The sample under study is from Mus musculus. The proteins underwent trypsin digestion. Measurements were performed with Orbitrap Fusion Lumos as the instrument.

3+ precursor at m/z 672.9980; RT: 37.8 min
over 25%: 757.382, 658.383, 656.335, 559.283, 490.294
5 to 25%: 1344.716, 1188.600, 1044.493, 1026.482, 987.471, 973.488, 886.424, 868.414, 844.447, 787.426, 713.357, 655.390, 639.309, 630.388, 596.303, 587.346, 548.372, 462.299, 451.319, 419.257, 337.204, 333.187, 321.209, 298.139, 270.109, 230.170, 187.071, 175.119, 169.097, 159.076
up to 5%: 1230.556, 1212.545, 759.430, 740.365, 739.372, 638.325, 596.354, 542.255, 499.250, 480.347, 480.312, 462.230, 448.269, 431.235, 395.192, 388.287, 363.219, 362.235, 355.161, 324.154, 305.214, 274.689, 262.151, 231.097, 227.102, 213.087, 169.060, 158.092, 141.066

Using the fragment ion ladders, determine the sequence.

Taking the precursor at m/z 672.9980 with its charge of 3+, we get a neutral mass of 2015.972 Da.

y-ion series, C-terminus onward, starting at 19.018 (water plus a proton):
y1 175.119: +156.101 = R
y2 262.151: +87.032 = S
y3 333.187: +71.036 = A
y4 462.230: +129.043 = E
y5 559.283: +97.053 = P
y6 656.335: +97.052 = P
y7 757.382: +101.047 = T
y8 886.424: +129.042 = E
y9 987.471: +101.047 = T
y10 1044.493: +57.022 = G
y(n) 1230.556: +186.063 = a gap that could be W, or A + D, or E + G
From the last y ion to the whole peptide (MH+): 786.42 = an unassigned stretch

b series from the N-terminal end, starting value H+ (1.007):
b1 362.235: +361.228 = G with the terminal +304.21
b2 419.257: +57.022 = G
b3 490.294: +71.037 = A
b4 587.346: +97.052 = P
b5 658.383: +71.037 = A
b6 787.426: +129.043 = E
b7 844.447: +57.021 = G
b8 973.488: +129.041 = E

Peptide matched to the spectrum: (tmtpro)-GGAPAEGEGTETPPEASR, computed mass 2015.972 Da.

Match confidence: 99%
Ions assigned: 141.066 int GT-18; 158.092 y1-17; 159.076 int GT; 169.060 int EG-18; 169.097 int AP; 175.119 y1; 187.071 int EG; 213.087 int TE-18; 227.102 int PE; 231.097 int TE; 262.151 y2; 298.139 int PAE; 305.214 whole tag; 324.154 int PPE; 333.187 y3; 355.161 int PAEG; 362.235 b1; 395.192 int PPEA; 419.257 b2; 462.230 y4; 462.299 a3; 490.294 b3; 542.255 y5-17; 559.283 y5; 587.346 b4; 630.388 a5; 638.325 y6-18; 639.309 y6-17; 656.335 y6; 658.383 b5; 739.372 y7-18; 757.382 y7; 759.430 a6; 787.426 b6; 844.447 b7; 868.414 y8-18; 886.424 y8; 973.488 b8; 987.471 y9; 1026.482 y10-18; 1044.493 y10; 1212.545 y12-18; 1230.556 y12